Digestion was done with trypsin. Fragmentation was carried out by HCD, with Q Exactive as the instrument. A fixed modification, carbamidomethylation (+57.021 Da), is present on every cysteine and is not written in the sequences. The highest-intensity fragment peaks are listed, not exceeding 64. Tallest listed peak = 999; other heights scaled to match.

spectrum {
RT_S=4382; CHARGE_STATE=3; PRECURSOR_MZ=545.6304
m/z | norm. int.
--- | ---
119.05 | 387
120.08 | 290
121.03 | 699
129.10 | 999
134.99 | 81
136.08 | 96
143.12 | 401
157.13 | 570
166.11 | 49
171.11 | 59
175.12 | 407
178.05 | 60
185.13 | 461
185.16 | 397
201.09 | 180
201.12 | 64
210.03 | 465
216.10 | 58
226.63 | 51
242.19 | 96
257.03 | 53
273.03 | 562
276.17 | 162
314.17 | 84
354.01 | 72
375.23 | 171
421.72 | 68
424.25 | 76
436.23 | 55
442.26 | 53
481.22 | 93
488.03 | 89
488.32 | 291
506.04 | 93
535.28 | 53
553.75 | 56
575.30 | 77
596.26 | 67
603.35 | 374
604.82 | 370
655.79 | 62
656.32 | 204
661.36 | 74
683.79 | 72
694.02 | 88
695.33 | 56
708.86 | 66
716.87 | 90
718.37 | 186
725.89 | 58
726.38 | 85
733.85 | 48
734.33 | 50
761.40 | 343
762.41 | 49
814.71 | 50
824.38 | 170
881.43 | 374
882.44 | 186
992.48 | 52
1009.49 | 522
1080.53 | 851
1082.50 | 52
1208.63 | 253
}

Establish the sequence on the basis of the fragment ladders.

The precursor is at m/z 545.6304, its charge is 3+, and its neutral mass is 1633.869 Da.

y series, C-terminal residue first, counted from water plus a proton (19.018):
y1 175.12: +156.10 = R
y2 276.17: +101.05 = T
y3 375.23: +99.06 = V
y4 488.32: +113.09 = L/I
y5 603.35: +115.03 = D
y6 718.37: +115.02 = D
y7 881.43: +163.06 = Y
y8 1009.49: +128.06 = Q
y9 1080.53: +71.04 = A
y10 1208.63: +128.10 = K
Gap between the last y ion and the whole peptide (MH+): 426.25 = residues left unassigned

With a proton (1.007) as the starting point, the b ladder from the N-terminus reads:
b2 185.13: +184.12 = maybe A + L/I; order not shown
b3 314.17: +129.04 = E

b 314.17 plus y 1208.63 differs from the neutral mass plus two protons by 113.08 = L/I

So far the sequence reads {184.12}ELKAQYDDLVTR, with masses in place of the unread parts. Leu and Ile weigh the same, so both are written L.

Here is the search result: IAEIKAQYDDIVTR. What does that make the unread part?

184.12 Da is IA, whose residues add up to 184.121.
Total: 1633.868 Da calculated, 1633.869 Da from the precursor.

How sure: 99%
Peak annotations:
136.08  imm. Y
157.13  a2
175.12  y1
185.13  b2
201.09  internal-AE
201.12  internal-VT
242.19  internal-IK
276.17  y2
314.17  b3
375.23  y3
442.26  internal-AEIK
488.32  y4
603.35  y5
604.82  y10^2
661.36  y11^2
716.87  y12-18^2
718.37  y6
725.89  y12^2
726.38  y12^2 isotope
761.40  y13^2
881.43  y7
1009.49  y8
1080.53  y9
1208.63  y10